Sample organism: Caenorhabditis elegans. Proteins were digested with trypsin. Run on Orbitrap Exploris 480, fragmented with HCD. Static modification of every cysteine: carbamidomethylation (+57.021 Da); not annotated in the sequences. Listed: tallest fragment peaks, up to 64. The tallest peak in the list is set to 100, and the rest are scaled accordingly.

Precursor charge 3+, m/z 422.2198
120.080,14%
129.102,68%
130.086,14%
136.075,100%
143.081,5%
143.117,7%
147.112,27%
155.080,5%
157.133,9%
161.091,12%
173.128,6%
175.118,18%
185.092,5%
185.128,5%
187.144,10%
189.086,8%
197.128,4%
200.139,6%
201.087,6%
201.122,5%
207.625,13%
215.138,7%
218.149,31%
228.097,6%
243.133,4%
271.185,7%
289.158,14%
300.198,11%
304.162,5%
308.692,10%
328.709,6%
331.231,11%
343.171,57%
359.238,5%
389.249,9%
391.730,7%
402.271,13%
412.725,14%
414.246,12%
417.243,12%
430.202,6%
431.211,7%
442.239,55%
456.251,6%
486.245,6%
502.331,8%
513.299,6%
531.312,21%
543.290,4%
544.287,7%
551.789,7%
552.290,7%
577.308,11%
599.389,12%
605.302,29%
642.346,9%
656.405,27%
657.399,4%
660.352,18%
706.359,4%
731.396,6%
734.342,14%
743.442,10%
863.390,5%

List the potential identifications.
ARDVYEEAIAK 90%

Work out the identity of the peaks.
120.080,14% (unknown)
129.102,68% (y1-H2O)
130.086,14% (y1-NH3)
136.075,100% (Imm-Y)
143.081,5% (unknown)
143.117,7% (unknown)
147.112,27% (y1)
155.080,5% (unknown)
157.133,9% (internal AI-CO)
161.091,12% (unknown)
173.128,6% (unknown)
175.118,18% (unknown)
185.092,5% (unknown)
185.128,5% (internal AI)
187.144,10% (unknown)
189.086,8% (unknown)
197.128,4% (unknown)
200.139,6% (y2-H2O)
201.087,6% (internal EA)
201.122,5% (y2-NH3)
207.625,13% (unknown)
215.138,7% (unknown)
218.149,31% (y2)
228.097,6% (unknown)
243.133,4% (unknown)
271.185,7% (unknown)
289.158,14% (unknown)
300.198,11% (unknown)
304.162,5% (unknown)
308.692,10% (unknown)
328.709,6% (unknown)
331.231,11% (y3)
343.171,57% (b3)
359.238,5% (unknown)
389.249,9% (unknown)
391.730,7% (unknown)
402.271,13% (y4)
412.725,14% (unknown)
414.246,12% (a4)
417.243,12% (unknown)
430.202,6% (unknown)
431.211,7% (unknown)
442.239,55% (b4)
456.251,6% (unknown)
486.245,6% (unknown)
502.331,8% (unknown)
513.299,6% (y5-H2O)
531.312,21% (y5)
543.290,4% (unknown)
544.287,7% (unknown)
551.789,7% (unknown)
552.290,7% (unknown)
577.308,11% (a5)
599.389,12% (unknown)
605.302,29% (b5)
642.346,9% (y6-H2O)
656.405,27% (unknown)
657.399,4% (unknown)
660.352,18% (y6)
706.359,4% (unknown)
731.396,6% (unknown)
734.342,14% (b6)
743.442,10% (unknown)
863.390,5% (b7)

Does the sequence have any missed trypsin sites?
Number missed: 1, directly after R2.